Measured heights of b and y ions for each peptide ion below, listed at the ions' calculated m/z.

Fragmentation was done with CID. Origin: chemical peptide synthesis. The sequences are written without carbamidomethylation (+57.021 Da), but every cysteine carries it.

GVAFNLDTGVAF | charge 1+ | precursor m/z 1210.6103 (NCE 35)
602.330 4.0 <b6>, 609.288 1.0 <y6>, 717.357 6.0 <b7>
722.372 2.0 <y7>, 818.404 19.0 <b8>, 836.415 4.0 <y8>
875.426 13.0 <b9>, 974.494 100.0 <b10>, 983.483 8.0 <y9>
1045.531 69.0 <b11>, 1054.520 12.0 <y10>, 1153.589 4.0 <y11>

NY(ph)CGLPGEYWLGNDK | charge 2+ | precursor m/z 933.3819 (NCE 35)
358.080 4.0 <b2>, 376.183 1.0 <y3>, 433.204 3.0 <y4>
518.111 4.0 <b3>, 541.251 2.0 <y9++>, 546.288 6.0 <y5>
575.132 5.0 <b4>, 589.777 1.0 <y10++>, 674.830 1.0 <y12++>
688.216 28.0 <b5>, 732.367 7.0 <y6>, 754.846 2.0 <y13++>
785.269 2.0 <b6>, 842.290 3.0 <b7>, 876.360 4.0 <y14++>
895.431 9.0 <y7>, 971.333 3.0 <b8>, 1081.495 3.0 <y9>
1134.396 4.0 <b9>, 1178.548 100.0 <y10>, 1291.632 4.0 <y11>
1320.475 4.0 <b10>, 1348.653 5.0 <y12>, 1433.560 4.0 <b11>
1490.581 1.0 <b12>, 1508.684 7.0 <y13>, 1604.624 2.0 <b13>
1719.651 2.0 <b14>

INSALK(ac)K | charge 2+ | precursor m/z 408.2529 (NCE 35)
147.113 4.0 <y1>, 228.134 40.0 <b2>, 315.166 7.0 <b3>
317.218 5.0 <y2>, 351.711 3.0 <y6++>, 386.203 7.0 <b4>
430.302 13.0 <y3>, 499.287 1.0 <b5>, 501.340 12.0 <y4>
588.372 100.0 <y5>, 669.393 5.0 <b6>, 702.414 22.0 <y6>

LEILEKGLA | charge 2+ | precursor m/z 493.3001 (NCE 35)
243.134 58.0 <b2>, 260.160 2.0 <y3>, 356.218 20.0 <b3>
372.237 9.0 <y7++>, 388.255 7.0 <y4>, 392.234 2.0 <b7++>
436.758 5.0 <y8++>, 448.776 25.0 <b8++>, 469.302 14.0 <b4>
517.298 23.0 <y5>, 598.345 6.0 <b5>, 630.382 40.0 <y6>
726.440 4.0 <b6>, 743.466 100.0 <y7>, 783.461 9.0 <b7>
872.509 4.0 <y8>, 896.545 15.0 <b8>

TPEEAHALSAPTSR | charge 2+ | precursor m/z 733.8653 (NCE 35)
262.151 2.0 <y2>, 328.150 5.0 <b3>, 363.199 2.0 <y3>
425.209 1.0 <b8++>, 457.193 11.0 <b4>, 460.251 57.0 <y4>
470.254 15.0 <y9++>, 504.243 1.0 <b10++>, 505.773 5.0 <y10++>
528.230 14.0 <b5>, 531.289 41.0 <y5>, 552.770 2.0 <b11++>
570.294 18.0 <y11++>, 603.293 2.0 <b12++>, 618.321 85.0 <y6>
634.815 33.0 <y12++>, 646.810 1.0 <b13++>, 665.289 23.0 <b6>
683.341 41.0 <y13++>, 736.326 2.0 <b7>, 802.442 100.0 <y8>
849.410 36.0 <b8>, 936.442 20.0 <b9>, 939.501 86.0 <y9>
1007.479 24.0 <b10>, 1010.538 39.0 <y10>, 1139.580 21.0 <y11>
1205.580 1.0 <b12>, 1268.623 7.0 <y12>, 1292.612 2.0 <b13>

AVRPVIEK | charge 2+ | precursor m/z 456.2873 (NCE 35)
147.113 18.0 <y1>, 171.113 5.0 <b2>, 212.637 1.0 <b4++>
244.658 10.0 <y4++>, 276.155 15.0 <y2>, 318.713 2.0 <b6++>
327.214 16.0 <b3>, 371.235 15.0 <y6++>, 383.235 6.0 <b7++>
389.239 10.0 <y3>, 420.769 6.0 <y7++>, 424.267 8.0 <b4>
523.335 28.0 <b5>, 585.361 15.0 <y5>, 636.419 79.0 <b6>
741.462 9.0 <y6>, 765.462 100.0 <b7>